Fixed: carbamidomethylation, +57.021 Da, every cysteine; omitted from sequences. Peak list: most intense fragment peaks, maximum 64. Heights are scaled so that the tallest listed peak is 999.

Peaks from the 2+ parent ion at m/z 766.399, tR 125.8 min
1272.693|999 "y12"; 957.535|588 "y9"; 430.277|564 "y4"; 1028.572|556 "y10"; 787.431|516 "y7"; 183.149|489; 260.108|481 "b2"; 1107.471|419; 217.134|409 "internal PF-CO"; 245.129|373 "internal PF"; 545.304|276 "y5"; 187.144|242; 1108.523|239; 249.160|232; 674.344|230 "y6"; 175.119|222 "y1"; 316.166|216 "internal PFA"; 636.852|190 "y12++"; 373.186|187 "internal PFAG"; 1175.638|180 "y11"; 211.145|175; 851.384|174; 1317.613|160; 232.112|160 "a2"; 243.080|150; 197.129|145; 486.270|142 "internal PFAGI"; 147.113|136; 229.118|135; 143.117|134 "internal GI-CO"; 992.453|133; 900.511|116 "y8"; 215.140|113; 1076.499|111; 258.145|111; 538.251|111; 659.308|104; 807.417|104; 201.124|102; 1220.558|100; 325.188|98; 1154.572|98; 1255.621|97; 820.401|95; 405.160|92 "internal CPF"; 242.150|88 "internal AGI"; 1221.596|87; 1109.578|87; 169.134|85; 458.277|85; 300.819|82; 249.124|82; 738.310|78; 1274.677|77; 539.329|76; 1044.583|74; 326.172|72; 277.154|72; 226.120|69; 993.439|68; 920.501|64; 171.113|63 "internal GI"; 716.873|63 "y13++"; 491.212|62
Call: VCPFAGILEN[Deamidated]GVVR
Match probability: 0.99
Modifications: deamidation on N10; Theoretical neutral mass: 1530.7864 Da; Backbone bonds with an ion: 11 of 13; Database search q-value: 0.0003; From protein: Beta-2-glycoprotein 1 (Apoh, P26644); Order not fixed by the main ion series: G11-V13

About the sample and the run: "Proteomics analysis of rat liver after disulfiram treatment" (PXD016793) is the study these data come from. The biological source of the sample is Rattus norvegicus. Experimental condition: strain: Sprague-Dawley; material: liver; treatment: disulfiram; dose: 100 mg/kg body weight; medium: standard diet; time: 12 weeks. Digestion of the proteins employed trypsin. The mass spectrometer used was Q Exactive, with HCD as the fragmentation method.